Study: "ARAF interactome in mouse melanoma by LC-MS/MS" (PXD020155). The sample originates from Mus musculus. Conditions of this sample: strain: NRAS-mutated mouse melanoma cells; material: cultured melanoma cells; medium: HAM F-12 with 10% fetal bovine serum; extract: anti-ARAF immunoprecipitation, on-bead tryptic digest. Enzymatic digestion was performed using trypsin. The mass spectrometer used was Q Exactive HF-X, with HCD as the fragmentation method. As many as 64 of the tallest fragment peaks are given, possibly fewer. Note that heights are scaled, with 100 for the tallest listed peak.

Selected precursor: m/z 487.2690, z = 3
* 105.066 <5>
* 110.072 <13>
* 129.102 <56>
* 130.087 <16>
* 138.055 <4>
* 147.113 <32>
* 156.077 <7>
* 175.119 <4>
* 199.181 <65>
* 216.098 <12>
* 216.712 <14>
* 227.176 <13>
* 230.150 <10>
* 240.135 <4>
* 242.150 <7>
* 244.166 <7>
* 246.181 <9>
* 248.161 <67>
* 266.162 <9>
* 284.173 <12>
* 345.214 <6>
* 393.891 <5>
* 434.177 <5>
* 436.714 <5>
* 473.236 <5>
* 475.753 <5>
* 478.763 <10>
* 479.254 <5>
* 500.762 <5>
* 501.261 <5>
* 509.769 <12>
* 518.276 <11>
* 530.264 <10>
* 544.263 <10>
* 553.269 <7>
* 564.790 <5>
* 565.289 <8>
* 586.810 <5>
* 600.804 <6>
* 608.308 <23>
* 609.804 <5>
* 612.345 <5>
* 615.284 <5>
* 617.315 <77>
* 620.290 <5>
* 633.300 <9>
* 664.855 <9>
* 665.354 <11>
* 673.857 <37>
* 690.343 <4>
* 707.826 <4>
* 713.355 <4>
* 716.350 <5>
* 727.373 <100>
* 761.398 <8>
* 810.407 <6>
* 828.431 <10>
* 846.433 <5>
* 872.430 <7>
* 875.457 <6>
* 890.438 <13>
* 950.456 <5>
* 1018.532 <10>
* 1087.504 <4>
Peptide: LLSQKEKDAYHK
Match probability: 99%
Could also be: -
Modifications: none; Theoretical neutral mass: 1458.7831 Da; Precursor error: +1.4 ppm; Organism: Mus musculus
Peaks accounted for: 110.072 (Imm-H); 129.102 (y1-H2O); 130.087 (y1-NH3); 147.113 (y1); 199.181 (a2); 216.098 (internal SQ); 227.176 (b2); 266.162 (y2-H2O); 284.173 (y2); 436.714 (y7-H2O^2); 473.236 (internal SQKE); 500.762 (y8-H2O^2); 501.261 (y8-NH3^2); 509.769 (y8^2); 518.276 (y4); 564.790 (y9-H2O^2); 565.289 (y9-NH3^2); 608.308 (y10-H2O^2); 615.284 (y5-H2O); 617.315 (y10^2); 633.300 (y5); 664.855 (y11-H2O^2); 665.354 (y11-H2O^2 isotope); 673.857 (y11^2); 761.398 (y6); 872.430 (y7-H2O); 890.438 (y7); 1018.532 (y8)